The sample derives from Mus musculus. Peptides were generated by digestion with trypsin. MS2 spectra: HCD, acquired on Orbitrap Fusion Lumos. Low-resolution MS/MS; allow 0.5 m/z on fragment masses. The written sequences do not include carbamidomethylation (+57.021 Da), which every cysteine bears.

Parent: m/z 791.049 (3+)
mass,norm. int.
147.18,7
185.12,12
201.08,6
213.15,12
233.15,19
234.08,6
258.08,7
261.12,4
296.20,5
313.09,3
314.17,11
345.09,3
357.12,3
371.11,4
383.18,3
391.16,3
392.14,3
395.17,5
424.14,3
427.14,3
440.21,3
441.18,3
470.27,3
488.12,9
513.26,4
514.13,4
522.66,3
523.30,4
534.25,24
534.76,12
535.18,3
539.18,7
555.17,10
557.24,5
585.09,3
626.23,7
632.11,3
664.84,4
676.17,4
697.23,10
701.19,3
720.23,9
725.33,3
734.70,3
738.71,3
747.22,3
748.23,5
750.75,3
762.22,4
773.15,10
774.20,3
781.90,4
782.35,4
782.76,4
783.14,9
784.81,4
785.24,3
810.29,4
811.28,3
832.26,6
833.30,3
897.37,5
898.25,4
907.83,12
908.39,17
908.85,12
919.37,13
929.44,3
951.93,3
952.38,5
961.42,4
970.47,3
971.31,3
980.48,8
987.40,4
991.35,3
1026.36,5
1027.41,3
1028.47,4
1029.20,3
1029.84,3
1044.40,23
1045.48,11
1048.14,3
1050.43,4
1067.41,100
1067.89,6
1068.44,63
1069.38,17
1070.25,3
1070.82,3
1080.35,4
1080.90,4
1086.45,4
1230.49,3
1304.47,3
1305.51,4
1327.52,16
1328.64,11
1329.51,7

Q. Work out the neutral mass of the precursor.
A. First m/z − 1.00728, then × 3: 2370.125 Da.

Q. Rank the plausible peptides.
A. IVTVGSPAGDM[Oxidation]PYPCLAAYGTSK
Certainty: 0.99

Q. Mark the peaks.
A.
  185.12 a2
  213.15 b2
  314.17 b3
  392.14 y4
  395.17 b4-18
  470.27 b5
  522.66 b11(2+)
  534.25 y10(2+)
  539.18 b6-18
  555.17 y5
  557.24 b6
  626.23 y6
  697.23 y7
  725.33 b8
  782.35 b9
  810.29 y8
  897.37 b10
  908.39 y17(2+)
  952.38 y9-18
  1026.36 b11-18
  1027.41 b11-18+i
  1044.40 b11
  1045.48 b11+i
  1050.43 y10-17
  1067.41 y10
  1230.49 y11
  1304.47 b13
  1327.52 y12
  1328.64 y12+i

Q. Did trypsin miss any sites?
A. No missed sites.

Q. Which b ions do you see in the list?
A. b2, b3, b5, b6, b8, b9, b10, b11 and b13.